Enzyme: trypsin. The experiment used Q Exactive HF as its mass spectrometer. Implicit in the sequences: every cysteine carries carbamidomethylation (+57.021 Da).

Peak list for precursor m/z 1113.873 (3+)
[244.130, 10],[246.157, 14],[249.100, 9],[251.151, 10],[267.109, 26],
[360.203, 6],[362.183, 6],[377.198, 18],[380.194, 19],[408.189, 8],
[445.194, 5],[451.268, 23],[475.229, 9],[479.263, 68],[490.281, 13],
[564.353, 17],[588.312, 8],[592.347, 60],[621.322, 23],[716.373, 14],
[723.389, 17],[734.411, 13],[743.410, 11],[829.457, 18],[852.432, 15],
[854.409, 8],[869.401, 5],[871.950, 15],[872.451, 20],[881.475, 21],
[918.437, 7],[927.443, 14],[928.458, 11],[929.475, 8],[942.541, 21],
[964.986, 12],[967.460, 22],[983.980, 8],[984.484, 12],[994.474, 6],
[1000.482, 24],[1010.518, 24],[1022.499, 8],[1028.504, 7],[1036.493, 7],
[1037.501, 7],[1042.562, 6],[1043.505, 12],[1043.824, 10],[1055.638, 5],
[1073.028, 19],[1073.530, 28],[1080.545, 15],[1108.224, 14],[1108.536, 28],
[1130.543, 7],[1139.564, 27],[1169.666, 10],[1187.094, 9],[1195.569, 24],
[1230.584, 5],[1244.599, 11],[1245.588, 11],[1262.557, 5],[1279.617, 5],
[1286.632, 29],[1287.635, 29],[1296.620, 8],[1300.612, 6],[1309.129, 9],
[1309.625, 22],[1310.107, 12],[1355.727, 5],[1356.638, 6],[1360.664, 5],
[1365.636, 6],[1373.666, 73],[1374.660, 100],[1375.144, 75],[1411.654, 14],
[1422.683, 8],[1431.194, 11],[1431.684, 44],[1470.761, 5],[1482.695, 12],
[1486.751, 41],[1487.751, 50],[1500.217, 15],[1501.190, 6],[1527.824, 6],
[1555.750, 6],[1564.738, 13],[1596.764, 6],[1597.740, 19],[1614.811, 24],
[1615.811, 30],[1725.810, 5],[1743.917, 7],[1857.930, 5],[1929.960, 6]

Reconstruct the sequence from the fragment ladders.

Given a precursor m/z of 1113.873 and a charge of 3+, the neutral mass equals 3338.597 Da.

y fragments, read from the C-terminus, starting with one water and one proton (19.018):
y2 246.157: +227.139 = a mass that would fit A + R, or L/I + N, or Q + V
y3 377.198: +131.041 = M
y4 490.281: +113.083 = L/I
y5 621.322: +131.041 = M
y6 734.411: +113.089 = L/I
y7 881.475: +147.064 = F
y8 1010.518: +129.043 = E
y9 1139.564: +129.046 = E
y10 1286.632: +147.068 = F
y11 1373.666: +87.034 = S
y12 1486.751: +113.085 = L/I
y13 1614.811: +128.060 = Q
y15 1857.930: +243.119 = a mass that would fit D + K, or G + W, or R + S
End of the y ladder to MH+: 1481.67 = unidentified residues

Series: b; read from: N-terminus; start: a proton (1.007):
b? 479.263: +478.256 = unidentified residues
b? 592.347: +113.084 = L/I
b? 723.389: +131.042 = M
b? 852.432: +129.043 = E
b? 967.460: +115.028 = D
b? 1080.545: +113.085 = L/I
b? 1195.569: +115.024 = D
b? 1296.620: +101.051 = T
b? 1411.654: +115.034 = perhaps D
b? 1482.695: +71.041 = A
b? 1725.810: +243.115 = a mass that would fit D + K, or G + W, or R + S

Putting the steps together: [gap 478.256]LMEDLDT[gap 115.034]A[gap 243.115]QLSFEEFLMLM[gap 227.139]. This is not a full sequence. Read L as L or I.

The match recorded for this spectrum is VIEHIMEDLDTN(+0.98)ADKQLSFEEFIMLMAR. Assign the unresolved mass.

VIEH weighs 478.254, for the gap of 478.256.
N(+0.98) weighs 115.027, for the gap of 115.034.
DK weighs 243.122, for the gap of 243.115.
AR weighs 227.138, for the gap of 227.139.
Peptide mass: 3338.587 Da (calculated).

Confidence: almost certain, 99%
Peak assignments:
ion	m/z
y2	246.157
y3	377.198
y4	490.281
y5	621.322
y6	734.411
y7	881.475
y8	1010.518
y9	1139.564
y10	1286.632
y11	1373.666
y12	1486.751
y13	1614.811
y14++	871.950
y15	1857.930
y15++	929.475
y16++	964.986
y17++	1022.499
y18++	1073.028
y19++	1130.543
y20++	1187.094
y21++	1244.599
y22++	1309.129
y24++	1431.194
b4	479.263
b5	592.347
b6	723.389
b7	852.432
b8	967.460
b9	1080.545
b10	1195.569
b11	1296.620
b12	1411.654
b13	1482.695
b15	1725.810
b16++	927.443
b17++	983.980
y11-NH3	1356.638
y22-NH3++	1300.612
y23-H2O++	1365.636
y24-NH3++	1422.683
b8-H2O++	475.229
b15-H2O++	854.409
b16-H2O++	918.437
a4	451.268
a5	564.353
internal DK	244.130
internal EH-H2O	249.100
internal HI	251.151
internal EH	267.109
internal IEH-H2O	362.183
internal IEH	380.194
internal DLDT	445.194
y14++ 13C	872.451
b17++ 13C	984.484
y18++ 13C	1073.530
y10 13C	1287.635
y22++ 13C	1309.625
y11 13C	1374.660
y12 13C	1487.751
y13 13C	1615.811